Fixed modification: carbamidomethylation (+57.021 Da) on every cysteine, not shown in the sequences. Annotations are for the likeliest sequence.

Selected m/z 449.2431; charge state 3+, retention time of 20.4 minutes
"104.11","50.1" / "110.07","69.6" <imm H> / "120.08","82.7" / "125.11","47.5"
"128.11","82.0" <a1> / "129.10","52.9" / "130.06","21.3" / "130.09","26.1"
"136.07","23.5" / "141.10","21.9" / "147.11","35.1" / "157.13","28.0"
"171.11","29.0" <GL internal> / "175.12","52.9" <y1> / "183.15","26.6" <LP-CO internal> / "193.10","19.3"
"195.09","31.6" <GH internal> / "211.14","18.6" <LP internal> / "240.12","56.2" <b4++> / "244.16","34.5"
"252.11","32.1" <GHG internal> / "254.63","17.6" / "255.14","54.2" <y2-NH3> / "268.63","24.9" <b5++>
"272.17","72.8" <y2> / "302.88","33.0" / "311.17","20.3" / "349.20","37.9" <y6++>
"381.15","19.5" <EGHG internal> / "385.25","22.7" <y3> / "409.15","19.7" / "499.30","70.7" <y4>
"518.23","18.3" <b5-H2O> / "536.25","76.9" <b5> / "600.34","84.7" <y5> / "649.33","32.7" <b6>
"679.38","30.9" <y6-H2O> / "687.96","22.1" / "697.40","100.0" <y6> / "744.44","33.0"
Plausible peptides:
#1 [Acetyl]-LEGHGLPTNLPR | 0.85
#2 something unlisted | 0.15
Formula: C59H96N18O18 | Theoretical neutral mass: 1344.7150 Da | Bonds covered: 8 of 11 | Order not fixed by the main ion series: L1-H4

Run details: Sample: Mus musculus. Conditions of this sample: genotype: wild type; treatment: anti-DBT antibody pull-down. Proteins were proteolysed with trypsin. Fragmentation was carried out by HCD, with Q Exactive as the instrument.